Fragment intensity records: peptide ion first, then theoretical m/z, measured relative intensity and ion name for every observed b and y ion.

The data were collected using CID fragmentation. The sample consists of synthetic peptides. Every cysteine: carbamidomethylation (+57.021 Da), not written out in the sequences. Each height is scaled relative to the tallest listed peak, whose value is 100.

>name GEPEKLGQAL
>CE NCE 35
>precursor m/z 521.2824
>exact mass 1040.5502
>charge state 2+
ProductMz | Height | label
187.071 | 2 | b2
428.250 | 100 | y8^2
455.735 | 2 | b9^2
855.493 | 6 | y8
//

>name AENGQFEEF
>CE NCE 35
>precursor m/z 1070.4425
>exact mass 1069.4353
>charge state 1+
ProductMz | Height | label
500.210 | 15 | b5
571.240 | 4 | y4
647.278 | 22 | b6
699.298 | 7 | y5
756.320 | 11 | y6
776.321 | 36 | b7
870.363 | 51 | y7
905.364 | 100 | b8
999.405 | 2 | y8
//

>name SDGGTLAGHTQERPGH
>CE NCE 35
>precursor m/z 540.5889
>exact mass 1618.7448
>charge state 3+
ProductMz | Height | label
203.066 | 10 | b2
260.088 | 1 | b3
310.151 | 3 | y3
317.109 | 1 | b4
412.704 | 2 | y7^2
418.157 | 2 | b5
466.252 | 2 | y4
481.234 | 4 | y8^2
509.744 | 25 | y9^2
513.236 | 7 | b11^2
531.241 | 10 | b6
545.263 | 5 | y10^2
595.295 | 2 | y5
602.278 | 44 | b7
652.329 | 18 | y12^2
655.808 | 2 | b13^2
680.839 | 11 | y13^2
709.350 | 100 | y14^2
723.353 | 2 | y6
732.845 | 4 | b15^2
766.864 | 5 | y15^2
824.401 | 2 | y7
//

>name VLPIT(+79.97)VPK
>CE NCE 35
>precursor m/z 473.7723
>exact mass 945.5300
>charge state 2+
ProductMz | Height | label
213.160 | 19 | b2
319.170 | 2 | y5^2
343.234 | 1 | y3
367.696 | 100 | y6^2
424.238 | 4 | y7^2
637.332 | 1 | y5
734.385 | 62 | y6
//

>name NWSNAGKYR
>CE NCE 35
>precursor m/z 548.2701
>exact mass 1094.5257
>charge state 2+
ProductMz | Height | label
175.119 | 2 | y1
301.130 | 18 | b2
338.182 | 11 | y2
388.162 | 4 | b3
398.209 | 13 | y7^2
466.277 | 4 | y3
491.249 | 36 | y8^2
502.204 | 2 | b4
523.299 | 19 | y4
573.242 | 6 | b5
594.336 | 12 | y5
708.379 | 25 | y6
758.358 | 2 | b7
795.411 | 100 | y7
921.421 | 3 | b8
//

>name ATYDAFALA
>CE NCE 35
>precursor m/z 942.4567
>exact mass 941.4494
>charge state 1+
ProductMz | Height | label
522.219 | 3 | b5
607.309 | 1 | y6
669.288 | 13 | b6
740.325 | 32 | b7
770.372 | 3 | y7
853.409 | 100 | b8
//

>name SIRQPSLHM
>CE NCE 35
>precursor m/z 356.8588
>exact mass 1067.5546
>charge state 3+
ProductMz | Height | label
150.058 | 2 | y1
201.123 | 10 | b2
243.145 | 9 | b4^2
291.672 | 2 | b5^2
292.647 | 22 | y5^2
335.188 | 8 | b6^2
400.201 | 5 | y3
434.727 | 100 | y7^2
460.259 | 3 | b8^2
485.283 | 10 | b4
487.233 | 4 | y4
491.269 | 3 | y8^2
584.286 | 7 | y5
//

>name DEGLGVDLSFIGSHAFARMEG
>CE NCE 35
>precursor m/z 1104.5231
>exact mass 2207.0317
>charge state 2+
ProductMz | Height | label
415.182 | 3 | b4
472.204 | 5 | b5
492.223 | 7 | y4
563.261 | 8 | y5
571.272 | 5 | b6
588.285 | 3 | y11^2
661.819 | 5 | y12^2
686.299 | 5 | b7
705.335 | 5 | y13^2
710.329 | 15 | y6
714.344 | 7 | b14^2
749.862 | 3 | b15^2
761.877 | 10 | y14^2
781.366 | 29 | y7
799.383 | 7 | b8
819.391 | 22 | y15^2
823.396 | 7 | b16^2
858.915 | 5 | b17^2
868.925 | 19 | y16^2
886.415 | 8 | b9
897.436 | 20 | y17^2
918.425 | 25 | y8
936.966 | 10 | b18^2
953.978 | 12 | y18^2
982.488 | 39 | y19^2
1002.486 | 12 | b19^2
1005.457 | 19 | y9
1033.484 | 8 | b10
1047.010 | 100 | y20^2
1062.479 | 64 | y10
1067.007 | 63 | b20^2
1146.568 | 5 | b11
1175.563 | 24 | y11
1203.589 | 5 | b12
1290.621 | 3 | b13
1322.631 | 22 | y12
1409.663 | 31 | y13
1427.680 | 24 | b14
1498.717 | 8 | b15
1522.747 | 31 | y14
1637.774 | 22 | y15
1645.786 | 5 | b16
1716.823 | 5 | b17
1736.842 | 3 | y16
1793.864 | 5 | y17
//

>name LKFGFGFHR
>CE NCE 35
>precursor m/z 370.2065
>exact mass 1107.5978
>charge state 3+
ProductMz | Height | label
156.593 | 1 | y2^2
175.119 | 5 | y1
230.127 | 3 | y3^2
242.186 | 12 | b2
258.638 | 7 | y4^2
297.176 | 1 | b5^2
312.178 | 10 | y2
325.687 | 2 | b6^2
332.172 | 19 | y5^2
360.682 | 22 | y6^2
389.255 | 2 | b3
399.221 | 1 | b7^2
434.217 | 100 | y7^2
446.276 | 1 | b4
459.246 | 5 | y3
467.750 | 1 | b8^2
498.264 | 25 | y8^2
516.268 | 14 | y4
593.345 | 2 | b5
650.366 | 2 | b6
663.336 | 4 | y5
720.358 | 3 | y6
867.426 | 1 | y7
//

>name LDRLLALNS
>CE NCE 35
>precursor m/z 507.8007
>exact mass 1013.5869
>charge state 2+
ProductMz | Height | label
220.093 | 34 | y2
229.118 | 5 | b2
333.177 | 16 | y3
341.716 | 3 | b6^2
385.219 | 8 | b3
398.258 | 6 | b7^2
404.214 | 31 | y4
451.259 | 3 | y8^2
455.279 | 57 | b8^2
498.303 | 100 | b4
517.298 | 3 | y5
611.388 | 73 | b5
630.382 | 4 | y6
682.425 | 51 | b6
786.483 | 4 | y7
795.509 | 99 | b7
909.552 | 5 | b8
//

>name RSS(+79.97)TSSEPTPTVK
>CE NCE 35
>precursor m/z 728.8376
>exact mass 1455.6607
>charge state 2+
ProductMz | Height | label
244.140 | 4 | b2
246.181 | 6 | y2
347.229 | 3 | y3
408.150 | 2 | b7^2
411.139 | 1 | b3
444.282 | 68 | y4
507.200 | 3 | b9^2
512.186 | 3 | b4
545.329 | 4 | y5
555.727 | 6 | b10^2
599.219 | 3 | b5
606.251 | 7 | b11^2
607.271 | 3 | y11^2
642.382 | 100 | y6
650.787 | 10 | y12^2
655.785 | 18 | b12^2
686.250 | 2 | b6
771.425 | 8 | y7
815.293 | 40 | b7
858.457 | 13 | y8
912.346 | 1 | b8
945.489 | 16 | y9
1013.394 | 16 | b9
1046.536 | 8 | y10
1211.494 | 2 | b11
1213.535 | 10 | y11
1300.567 | 2 | y12
1310.562 | 9 | b12
//

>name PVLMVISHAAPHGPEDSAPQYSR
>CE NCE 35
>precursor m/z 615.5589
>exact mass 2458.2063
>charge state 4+
ProductMz | Height | label
197.128 | 10 | b2
310.213 | 6 | b3
325.666 | 68 | y5^2
425.214 | 19 | y3
439.252 | 10 | b8^2
474.770 | 3 | b9^2
510.289 | 3 | b10^2
512.938 | 10 | b15^3
540.321 | 6 | b5
551.280 | 23 | b16^3
553.273 | 16 | y4
558.815 | 3 | b11^2
575.262 | 23 | y10^2
580.291 | 26 | b17^3
603.773 | 42 | y11^2
627.345 | 10 | b12^2
640.638 | 6 | y18^3
650.326 | 100 | y5
653.405 | 3 | b6
672.302 | 6 | y12^2
673.661 | 23 | y19^3
717.341 | 32 | y20^3
720.829 | 10 | y13^2
721.363 | 16 | y6
740.438 | 3 | b7
755.036 | 3 | y21^3
762.372 | 3 | b22^3
788.058 | 45 | y22^3
791.866 | 26 | y15^2
808.395 | 16 | y7
826.417 | 10 | b16^2
860.395 | 26 | y16^2
869.933 | 26 | b17^2
903.911 | 16 | y17^2
905.451 | 74 | b18^2
923.422 | 6 | y8
960.453 | 6 | y18^2
1009.988 | 6 | y19^2
1019.571 | 10 | b10
//

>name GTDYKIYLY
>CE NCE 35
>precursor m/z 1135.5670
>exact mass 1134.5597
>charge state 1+
ProductMz | Height | label
437.167 | 4 | b4
565.262 | 6 | b5
678.346 | 40 | b6
699.408 | 3 | y5
841.409 | 39 | b7
862.471 | 11 | y6
954.493 | 100 | b8
977.498 | 1 | y7
//

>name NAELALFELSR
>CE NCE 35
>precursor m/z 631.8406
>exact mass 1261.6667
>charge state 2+
ProductMz | Height | label
186.087 | 9 | b2
262.151 | 39 | y2
315.130 | 30 | b3
375.235 | 27 | y3
382.719 | 4 | y6^2
428.214 | 38 | b4
499.251 | 43 | b5
504.278 | 53 | y4
539.301 | 6 | y9^2
574.819 | 4 | y10^2
612.335 | 64 | b6
651.346 | 100 | y5
759.404 | 27 | b7
764.430 | 79 | y6
835.467 | 93 | y7
888.446 | 22 | b8
948.551 | 59 | y8
1001.530 | 55 | b9
1077.594 | 35 | y9
1088.562 | 24 | b10
//